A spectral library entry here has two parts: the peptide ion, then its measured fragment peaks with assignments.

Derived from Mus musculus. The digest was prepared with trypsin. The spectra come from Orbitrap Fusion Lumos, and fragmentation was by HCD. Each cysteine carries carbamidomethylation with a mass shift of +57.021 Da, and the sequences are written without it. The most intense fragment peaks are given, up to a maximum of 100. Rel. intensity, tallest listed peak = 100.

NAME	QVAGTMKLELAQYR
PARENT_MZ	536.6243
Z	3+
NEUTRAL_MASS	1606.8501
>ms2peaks
120.080; 8 / 129.066; 5 / 129.102; 31 / 130.049; 5 /
130.086; 5 / 136.075; 23 <imm. Y> / 147.076; 5 / 147.112; 9 /
159.064; 100 / 159.089; 5 / 160.043; 4 / 173.128; 9 /
173.499; 18 / 175.118; 11 <y1> / 178.052; 14 / 182.128; 6 /
183.112; 13 / 183.148; 13 / 185.128; 5 / 197.127; 3 /
200.138; 11 <a2> / 201.123; 11 / 210.024; 23 / 210.123; 5 <b2-H2O> /
211.008; 5 / 211.144; 10 / 212.103; 4 <AGT-H2O internal> / 215.139; 10 /
228.134; 5 <b2> / 230.114; 3 <AGT internal> / 242.150; 7 / 243.134; 7 /
257.033; 5 / 258.144; 5 / 265.118; 8 / 275.044; 5 /
277.118; 4 / 293.114; 4 / 294.145; 4 / 294.180; 4 /
299.061; 10 / 300.154; 3 / 317.054; 20 / 318.058; 23 /
338.181; 6 <y2> / 345.675; 4 / 416.240; 31 / 437.757; 4 /
449.237; 4 / 458.272; 5 / 466.240; 10 <y3> / 480.281; 4 /
484.259; 4 / 487.252; 12 / 490.255; 4 / 495.226; 5 /
527.790; 7 <b10-NH3 2+> / 528.301; 27 / 530.624; 3 <precursor-H2O 3+> / 530.954; 9 <precursor-NH3 3+> /
542.273; 3 / 545.279; 3 / 548.785; 4 / 585.302; 4 /
587.295; 3 / 596.811; 3 / 602.329; 5 / 617.348; 4 /
618.317; 7 <y10-NH3 2+> / 621.337; 27 / 626.821; 4 / 646.335; 3 <y11-H2O 2+> /
650.366; 18 <y5> / 655.353; 6 <y11 2+> / 655.858; 7 <y11 2+ M+1> / 663.416; 4 /
667.358; 7 / 673.371; 3 / 681.868; 4 <y12-H2O 2+> / 690.867; 13 <y12 2+> /
691.371; 17 <y12 2+ M+1> / 698.366; 3 <b7-H2O> / 715.437; 4 / 719.384; 6 /
731.373; 4 / 734.418; 11 / 747.395; 4 / 761.402; 4 <y6-H2O> /
767.382; 4 / 772.405; 4 / 775.438; 10 / 779.405; 22 <y6> /
809.374; 5 / 827.429; 5 / 831.474; 27 / 846.463; 4 /
874.509; 8 / 892.490; 23 <y7> / 959.538; 4 / 1020.582; 6 <y8>
END
Probability correct: 99%

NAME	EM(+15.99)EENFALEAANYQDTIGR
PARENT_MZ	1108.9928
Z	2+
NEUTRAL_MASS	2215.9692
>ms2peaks
123.167; 4 / 167.081; 7 / 168.065; 5 / 173.484; 17 /
173.503; 22 / 175.118; 10 <y1> / 195.075; 17 / 196.060; 11 /
204.087; 4 / 210.025; 5 / 213.087; 9 <b2-CH4SO> / 232.140; 58 <y2> /
241.081; 12 / 257.124; 7 <AAN internal> / 258.107; 7 / 259.074; 51 <b2-H2O> /
262.118; 6 <NF internal> / 277.085; 37 <b2> / 324.118; 11 / 333.153; 6 <NFA internal> /
342.128; 4 <b3-CH4SO> / 345.223; 15 <y3> / 355.125; 18 <EEN-H2O internal> / 373.136; 19 <EEN internal> /
374.128; 4 / 388.117; 50 <b3-H2O> / 391.155; 7 / 406.128; 25 <b3> /
444.182; 5 / 445.177; 4 / 446.272; 45 <y4> / 453.163; 9 /
489.170; 4 / 499.147; 8 / 502.190; 9 / 503.181; 7 /
517.160; 26 <b4-H2O> / 520.192; 7 / 535.172; 14 <b4> / 550.172; 5 /
561.299; 32 <y5> / 568.190; 4 / 603.225; 4 / 604.196; 4 /
606.209; 4 / 613.193; 13 / 614.181; 14 / 631.205; 18 <b5-H2O> /
632.194; 23 <b5-NH3> / 649.217; 9 <b5> / 657.243; 4 / 667.241; 7 /
672.326; 5 <y6-NH3> / 687.281; 6 / 689.357; 36 <y6> / 703.239; 6 /
714.274; 12 / 715.260; 7 / 732.284; 10 <b6-CH4SO> / 733.255; 7 /
751.264; 13 / 760.262; 13 / 761.250; 13 / 768.280; 9 /
778.272; 94 <b6-H2O> / 785.320; 5 / 786.297; 8 / 796.287; 21 <b6> /
797.272; 6 / 803.323; 8 <b7-CH4SO> / 804.299; 11 / 822.277; 6 /
832.284; 9 / 849.310; 16 <b7-H2O> / 850.300; 20 <b7-NH3> / 852.423; 48 <y7> /
867.318; 15 <b7> / 899.402; 5 / 916.429; 5 / 935.371; 5 /
945.366; 4 / 949.444; 7 <y8-NH3> / 962.406; 5 / 963.387; 11 /
966.465; 78 <y8> / 968.454; 6 / 980.404; 6 <b8> / 1020.486; 6 /
1037.503; 91 <y9> / 1091.515; 5 <y10-NH3> / 1219.570; 12 <y11-H2O> / 1221.552; 6 /
1237.581; 100 <y11> / 1333.664; 5 / 1350.666; 82 <y12> / 1404.676; 4 <y13-NH3> /
1421.702; 66 <y13> / 1568.765; 14 <y14> / 1682.862; 7 / 1684.804; 4
END
Probability correct: 99%